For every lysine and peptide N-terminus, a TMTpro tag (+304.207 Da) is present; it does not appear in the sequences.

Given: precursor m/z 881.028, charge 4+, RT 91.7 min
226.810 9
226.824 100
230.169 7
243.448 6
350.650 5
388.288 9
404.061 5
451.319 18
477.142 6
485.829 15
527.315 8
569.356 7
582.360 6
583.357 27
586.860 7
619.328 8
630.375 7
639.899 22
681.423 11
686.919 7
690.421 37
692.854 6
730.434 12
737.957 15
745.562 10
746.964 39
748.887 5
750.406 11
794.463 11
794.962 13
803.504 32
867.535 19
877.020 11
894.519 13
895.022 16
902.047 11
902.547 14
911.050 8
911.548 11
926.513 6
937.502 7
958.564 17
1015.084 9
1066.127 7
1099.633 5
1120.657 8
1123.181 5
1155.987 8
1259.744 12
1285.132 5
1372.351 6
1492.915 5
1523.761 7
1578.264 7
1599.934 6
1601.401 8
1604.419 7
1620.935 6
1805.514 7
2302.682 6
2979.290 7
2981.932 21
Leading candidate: GEKEIITLIQSIQSISSDSKK
Confidence: 99%
Elemental formula: C131[13C]28H274N30[15N]8O48
Calculated monoisotopic mass: 3520.0870 Da
Bonds covered: 14 of 20
Peaks accounted for: 451.319 is y1 | 485.829 is y3²⁺ | 583.357 is b5²⁺ | 586.860 is y5²⁺ | 630.375 is y6²⁺ | 639.899 is b6²⁺ | 681.423 is b7-H2O²⁺ | 686.919 is y7²⁺ | 690.421 is b7²⁺ | 730.434 is y8²⁺ | 737.957 is b8-H2O²⁺ | 746.964 is b8²⁺ | 794.463 is y9²⁺ | 794.962 is y9²⁺ iso1 | 803.504 is b9²⁺ | 867.535 is b10²⁺ | 894.519 is y11²⁺ | 895.022 is y11²⁺ iso1 | 902.047 is b11-H2O²⁺ | 902.547 is b11-H2O²⁺ iso1 | 911.050 is b11²⁺ | 911.548 is b11²⁺ iso1 | 1015.084 is y13²⁺ | 1066.127 is b14-H2O²⁺ | 1259.744 is y6 | 1492.915 is b8

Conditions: Sample from Bdellovibrio bacteriovorus HD100. Sample conditions: strain: HD100 and K-12 MG1655; material: cell pellet; genotype: wild type; medium: Ca/HEPES buffer. Proteins were proteolysed with trypsin. Instrument of acquisition: Orbitrap Fusion Lumos.